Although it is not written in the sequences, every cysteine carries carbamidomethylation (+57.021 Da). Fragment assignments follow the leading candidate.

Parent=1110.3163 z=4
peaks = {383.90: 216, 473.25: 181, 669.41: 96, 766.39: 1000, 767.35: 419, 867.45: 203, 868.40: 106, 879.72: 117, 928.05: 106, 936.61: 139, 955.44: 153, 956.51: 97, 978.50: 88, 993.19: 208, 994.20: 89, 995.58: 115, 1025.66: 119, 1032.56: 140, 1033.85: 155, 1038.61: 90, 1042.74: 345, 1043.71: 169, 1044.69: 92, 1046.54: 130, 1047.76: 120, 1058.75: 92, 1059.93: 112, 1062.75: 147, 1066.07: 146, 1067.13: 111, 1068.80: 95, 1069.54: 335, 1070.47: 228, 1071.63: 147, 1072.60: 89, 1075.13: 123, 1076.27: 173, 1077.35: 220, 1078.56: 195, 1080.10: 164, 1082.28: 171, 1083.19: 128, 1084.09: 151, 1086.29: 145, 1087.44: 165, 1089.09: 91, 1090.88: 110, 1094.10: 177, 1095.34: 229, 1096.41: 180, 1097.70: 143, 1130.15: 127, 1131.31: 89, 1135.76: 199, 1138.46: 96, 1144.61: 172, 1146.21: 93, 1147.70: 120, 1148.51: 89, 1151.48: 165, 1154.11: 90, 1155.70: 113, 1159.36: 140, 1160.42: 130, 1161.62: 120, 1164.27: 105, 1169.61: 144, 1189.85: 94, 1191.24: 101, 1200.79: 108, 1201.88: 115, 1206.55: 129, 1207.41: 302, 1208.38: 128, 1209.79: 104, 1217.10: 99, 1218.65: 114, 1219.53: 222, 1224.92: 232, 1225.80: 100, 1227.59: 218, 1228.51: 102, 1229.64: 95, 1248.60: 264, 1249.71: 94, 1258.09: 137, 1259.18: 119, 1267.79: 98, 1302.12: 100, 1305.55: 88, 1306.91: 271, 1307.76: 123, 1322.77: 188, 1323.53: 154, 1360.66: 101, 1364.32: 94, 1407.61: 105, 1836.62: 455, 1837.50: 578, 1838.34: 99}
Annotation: y4 (473.25) | y6 (669.41) | y7 (766.39) | y7 13C (767.35) | y8 (867.45) | y8 13C (868.40) | b16++ (936.61) | b17++ (993.19) | b18++ (1042.74) | b9 (1069.54) | b9 13C (1070.47) | b20++ (1164.27) | b21++ (1207.41) | y11 (1227.59) | y11 13C (1228.51) | b23++ (1306.91) | b33++ (1836.62)
Candidate sequences:
1. THLYTLILNPDNSFEILVDQSVVNSGNLLNDMTPPVNPSR selected as M+1 (0.85)
Modifications: none | Chemical formula: C195H310N52O64S | Theoretical neutral mass: 4436.2322 Da | Matched intensity: 29% | Cleavages seen: 12 of 39 | Species: Mus musculus | Neutral mass: 4437.236 Da (M+1 peak) | Order not fixed by the main ion series: T1-N9, P10-I16, D19-Q20, N24-L29, N30-M32, P35-V36, N37-R40

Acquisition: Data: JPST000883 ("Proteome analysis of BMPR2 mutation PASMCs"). Species sampled: Mus musculus. The peptides result from digestion with trypsin. Spectra from Orbitrap Fusion ETD. Fragment masses are of low resolution, good to about 0.5 m/z.